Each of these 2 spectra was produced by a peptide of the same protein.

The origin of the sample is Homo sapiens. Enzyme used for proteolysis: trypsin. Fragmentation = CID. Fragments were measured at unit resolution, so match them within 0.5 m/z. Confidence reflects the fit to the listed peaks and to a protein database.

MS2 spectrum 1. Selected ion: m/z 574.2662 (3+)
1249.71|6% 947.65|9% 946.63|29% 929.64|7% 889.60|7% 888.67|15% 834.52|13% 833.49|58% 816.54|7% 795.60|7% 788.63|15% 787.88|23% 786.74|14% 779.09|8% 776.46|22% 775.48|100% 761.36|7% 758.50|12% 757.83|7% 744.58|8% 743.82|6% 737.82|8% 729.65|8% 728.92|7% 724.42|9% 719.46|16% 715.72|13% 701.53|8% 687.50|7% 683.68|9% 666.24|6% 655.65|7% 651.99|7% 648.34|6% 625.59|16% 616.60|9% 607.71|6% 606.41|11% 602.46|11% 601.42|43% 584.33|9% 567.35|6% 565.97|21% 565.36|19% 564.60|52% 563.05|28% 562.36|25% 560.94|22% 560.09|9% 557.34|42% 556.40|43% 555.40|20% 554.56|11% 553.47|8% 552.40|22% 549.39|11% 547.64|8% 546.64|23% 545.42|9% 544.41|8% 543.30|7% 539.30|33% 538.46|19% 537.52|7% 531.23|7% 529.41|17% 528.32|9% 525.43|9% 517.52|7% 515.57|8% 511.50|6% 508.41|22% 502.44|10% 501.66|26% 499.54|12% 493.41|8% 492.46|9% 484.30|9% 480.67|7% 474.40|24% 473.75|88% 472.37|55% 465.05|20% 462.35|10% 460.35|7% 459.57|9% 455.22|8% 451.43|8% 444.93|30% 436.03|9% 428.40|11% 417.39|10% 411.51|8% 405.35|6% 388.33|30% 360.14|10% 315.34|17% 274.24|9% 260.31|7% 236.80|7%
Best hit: LC(cam)MGSGLNLC(pam)EPNNK (fairly confident)
Marked peaks: y4 at 472.37, y4++ at 236.80, y5 at 601.42, y6 at 775.48, y7 at 888.67, y7++ at 444.93, y13++ at 724.42, b2 at 274.24, b3 at 405.35, b4 at 462.35, b6 at 606.41, b7 at 719.46, b8 at 833.49, b8++ at 417.39, b9 at 946.63, b9++ at 473.75, b10++ at 560.94, b11 at 1249.71, b11++ at 625.59, b14++ at 787.88, y5-NH3 at 584.33, y14-H2O++ at 795.60, b5-H2O at 531.23, b14-H2O++ at 779.09, b5 or y9-H2O++ at 549.39, y5 isotope at 602.46, y6 isotope at 776.46, b8 isotope at 834.52, y7 isotope at 889.60, b9 isotope at 947.65

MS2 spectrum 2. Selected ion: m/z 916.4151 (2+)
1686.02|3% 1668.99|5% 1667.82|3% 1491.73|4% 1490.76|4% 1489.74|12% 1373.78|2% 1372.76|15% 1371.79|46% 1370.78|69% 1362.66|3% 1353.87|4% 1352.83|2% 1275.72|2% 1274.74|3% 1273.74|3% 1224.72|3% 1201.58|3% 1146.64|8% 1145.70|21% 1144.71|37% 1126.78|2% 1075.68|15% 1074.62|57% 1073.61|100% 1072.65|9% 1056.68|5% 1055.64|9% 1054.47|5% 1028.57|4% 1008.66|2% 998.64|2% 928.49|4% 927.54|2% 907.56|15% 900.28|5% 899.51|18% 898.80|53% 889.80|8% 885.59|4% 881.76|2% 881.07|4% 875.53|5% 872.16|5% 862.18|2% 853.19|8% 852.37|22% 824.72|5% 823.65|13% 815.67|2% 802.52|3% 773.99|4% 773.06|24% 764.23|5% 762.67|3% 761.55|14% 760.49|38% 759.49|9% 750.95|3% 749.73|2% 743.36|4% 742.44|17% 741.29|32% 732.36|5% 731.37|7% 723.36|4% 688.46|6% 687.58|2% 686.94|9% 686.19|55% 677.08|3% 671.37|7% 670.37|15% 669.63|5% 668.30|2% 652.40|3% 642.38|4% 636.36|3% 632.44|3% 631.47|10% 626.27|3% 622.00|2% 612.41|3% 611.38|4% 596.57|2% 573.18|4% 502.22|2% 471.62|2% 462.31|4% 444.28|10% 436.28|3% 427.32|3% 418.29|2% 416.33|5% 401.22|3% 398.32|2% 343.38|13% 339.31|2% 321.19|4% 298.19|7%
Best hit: EGTC(pam)PEAPTDEC(cam)KPVK (fairly confident)
Marked peaks: y3 at 343.38, y5 at 631.47, y6 at 760.49, y7 at 875.53, y9 at 1073.61, y10 at 1144.71, y11 at 1273.74, y12 at 1370.78, y12++ at 686.19, y13++ at 773.06, y14++ at 823.65, y15++ at 852.37, b4 at 462.31, b6 at 688.46, b7 at 759.49, b10 at 1072.65, b11 at 1201.58, b13 at 1489.74, y9-H2O at 1055.64, y12-H2O at 1352.83, b4-H2O at 444.28, b6-H2O at 670.37, b7-H2O at 741.29, b10-H2O at 1054.47, b15-H2O at 1667.82, a7 at 731.37, parent-H2O++ at 907.56, y5 isotope at 632.44, b7-H2O isotope at 742.44, y6 isotope at 761.55, y9 isotope at 1074.62, y10 isotope at 1145.70, y11 isotope at 1274.74, y12 isotope at 1371.79, b13 isotope at 1490.76

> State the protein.
Serotransferrin (TF, P02787).

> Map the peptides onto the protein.
EGTCPEAPTDECKPVK (347-362), LCMGSGLNLCEPNNK (516-530).

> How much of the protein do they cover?
Coverage by residue: 31 of 698 (4%).